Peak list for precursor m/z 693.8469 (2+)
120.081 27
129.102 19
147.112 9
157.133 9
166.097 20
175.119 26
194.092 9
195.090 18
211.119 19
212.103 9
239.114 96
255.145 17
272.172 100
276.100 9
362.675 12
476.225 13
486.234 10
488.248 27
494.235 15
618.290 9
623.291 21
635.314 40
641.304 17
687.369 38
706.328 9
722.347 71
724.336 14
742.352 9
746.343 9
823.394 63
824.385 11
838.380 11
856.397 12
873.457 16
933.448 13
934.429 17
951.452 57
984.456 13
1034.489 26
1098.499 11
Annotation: {"y1": 147.112, "y6": 687.369, "y8": 873.457, "y1-H2O": 129.102}
Candidate peptides:
  GNGGDISVPQTDVK (60%)
Measured neutral mass: 1385.679 Da
Probably mixed in: HTPGTFTNQM[Oxidation]QTSFSEPR, 3+, precursor 694.65. Ions: y1 175.119, b2 239.114, y2 272.172, y4 488.248, b5 494.235, y5 635.314, b6 641.304, y6 722.347, b7 742.352, y7 823.394, b8 856.397, y8 951.452, b9 984.456

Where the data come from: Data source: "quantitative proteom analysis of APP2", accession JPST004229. The sample material stems from Arabidopsis thaliana. Protein cleavage by trypsin. Which instrument and fragmentation? Orbitrap Exploris 480 and HCD.